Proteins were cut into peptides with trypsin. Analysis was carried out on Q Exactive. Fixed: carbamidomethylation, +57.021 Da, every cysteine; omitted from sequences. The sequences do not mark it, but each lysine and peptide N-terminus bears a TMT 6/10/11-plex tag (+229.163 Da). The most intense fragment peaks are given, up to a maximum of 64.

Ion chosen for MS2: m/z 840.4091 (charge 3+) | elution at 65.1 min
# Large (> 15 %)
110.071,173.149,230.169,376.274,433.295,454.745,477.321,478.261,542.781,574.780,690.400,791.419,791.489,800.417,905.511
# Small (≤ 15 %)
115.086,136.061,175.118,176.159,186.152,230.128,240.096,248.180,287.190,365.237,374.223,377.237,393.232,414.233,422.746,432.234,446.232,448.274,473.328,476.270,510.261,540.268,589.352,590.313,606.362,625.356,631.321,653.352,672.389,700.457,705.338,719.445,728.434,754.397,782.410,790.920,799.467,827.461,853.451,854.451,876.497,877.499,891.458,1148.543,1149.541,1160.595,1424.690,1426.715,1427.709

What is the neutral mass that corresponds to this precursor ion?
2518.205 Da, where the mass equals 3 times (m/z − 1.00728).

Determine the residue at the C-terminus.
K, lysine.

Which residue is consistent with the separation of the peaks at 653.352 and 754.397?
Gap 101.045: threonine (T), residue mass 101.048.

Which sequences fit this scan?
YM(ox)LTHQELAS(ph)DGEIETK
Estimated probability: 99%
Next best: none

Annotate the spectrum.
intact tag 230.169, imm. H 110.071, y1 376.274, y6 905.511, y2 477.321, b4-CH4SO 690.400, b7²⁺ 574.780, b4 754.397, a1 365.237, b6²⁺ 510.261, y9-H3PO4 1160.595, y3 606.362, b5-CH4SO 827.461, b7 1148.543, b3 653.352, y4 719.445, b5 891.458, b2-CH4SO 476.270, b3-CH4SO 589.352, a3 625.356, b5²⁺ 446.232, b1 393.232, b2 540.268, b8²⁺ 631.321

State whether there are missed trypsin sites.
None were missed.

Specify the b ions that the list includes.
b1, b2, b3, b4, b5, b6, b7 and b8.

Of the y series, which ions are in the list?
y1, y2, y3, y4 and y6.

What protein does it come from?
Kinesin-like protein KIF23 (KIF23, Q02241), residues 858 to 874.